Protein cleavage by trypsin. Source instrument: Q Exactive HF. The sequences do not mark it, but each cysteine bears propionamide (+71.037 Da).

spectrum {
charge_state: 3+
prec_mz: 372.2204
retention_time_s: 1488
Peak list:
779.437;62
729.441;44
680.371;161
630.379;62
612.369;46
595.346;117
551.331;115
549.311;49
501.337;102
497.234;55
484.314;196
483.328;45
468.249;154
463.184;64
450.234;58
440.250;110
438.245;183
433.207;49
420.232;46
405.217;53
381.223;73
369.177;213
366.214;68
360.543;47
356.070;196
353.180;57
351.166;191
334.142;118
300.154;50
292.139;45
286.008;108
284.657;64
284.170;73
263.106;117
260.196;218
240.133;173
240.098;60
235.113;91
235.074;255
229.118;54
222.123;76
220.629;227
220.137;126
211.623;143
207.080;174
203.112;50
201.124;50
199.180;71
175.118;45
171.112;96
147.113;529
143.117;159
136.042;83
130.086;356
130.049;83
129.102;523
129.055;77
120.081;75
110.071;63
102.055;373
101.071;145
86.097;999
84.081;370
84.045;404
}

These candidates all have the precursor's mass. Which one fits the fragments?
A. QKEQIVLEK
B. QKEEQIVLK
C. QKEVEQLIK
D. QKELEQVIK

C, QKEVEQLIK. Series b and y, matched ions: 2 for A, 3 for B, 5 for C and 3 for D.

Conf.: near certain, 99%
Fragment assignments: immonium E-H2O (84.045); immonium K-NH3 (84.081); immonium L/I (86.097); a1 (101.071); immonium E (102.055); b2-H2O^2+ (120.081); y1-H2O (129.102); y1-NH3 (130.086); y1 (147.113); b2-NH3 (240.133); y2 (260.196); precursor-H2O^3+ (366.214); b3-NH3 (369.177); b4-NH3 (468.249); y4-H2O (483.328); y4-NH3 (484.314); y4 (501.337); y5-H2O (612.369); y5 (630.379); y6 (729.441)